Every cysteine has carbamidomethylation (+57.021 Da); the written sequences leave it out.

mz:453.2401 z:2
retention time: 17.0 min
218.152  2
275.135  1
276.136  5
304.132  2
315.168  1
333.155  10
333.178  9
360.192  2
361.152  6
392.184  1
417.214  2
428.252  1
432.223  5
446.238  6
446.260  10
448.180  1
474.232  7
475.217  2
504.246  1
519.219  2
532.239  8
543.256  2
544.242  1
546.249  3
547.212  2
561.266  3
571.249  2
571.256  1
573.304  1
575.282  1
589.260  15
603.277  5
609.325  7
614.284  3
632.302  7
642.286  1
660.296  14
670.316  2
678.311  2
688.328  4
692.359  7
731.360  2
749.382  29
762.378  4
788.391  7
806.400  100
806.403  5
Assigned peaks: y2 at 218.152, y3 at 333.178, y4 at 446.260, y5 at 609.325, y6 at 692.359, y7 at 749.382, y8 at 806.403, b6 at 573.304, b7 at 688.328, y3-H2O at 315.168, y4-H2O at 428.252, y7-H2O at 731.360, y8-H2O at 788.391, b7-H2O at 670.316, int T(-18.01)YL at 360.192, int GGT(-18.01)Y at 361.152, int YLD at 392.184, int GT(-18.01)YL at 417.214, int T(-18.01)YLD at 475.217
Proposed sequence: VGGT(-18.01)YLDAK (0.90)
Modified residues: dehydration on T4; Formula: C41H64N10O13; Explained intensity: 32%; Backbone bonds with an ion: 7 of 8; Taxon: Caulobacter vibrioides; Observed mass: 904.466 Da; Stretches of unproven order: A8-K9

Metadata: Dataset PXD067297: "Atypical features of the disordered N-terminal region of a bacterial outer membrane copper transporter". Organism of origin: Caulobacter vibrioides NA1000. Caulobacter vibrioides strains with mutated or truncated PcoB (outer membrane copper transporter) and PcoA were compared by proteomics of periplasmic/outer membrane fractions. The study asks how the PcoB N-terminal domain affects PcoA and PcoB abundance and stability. Sample details: strain: NA1000; medium: PYE. Proteins were digested with trypsin. For these measurements the instrument was timsTOF Pro.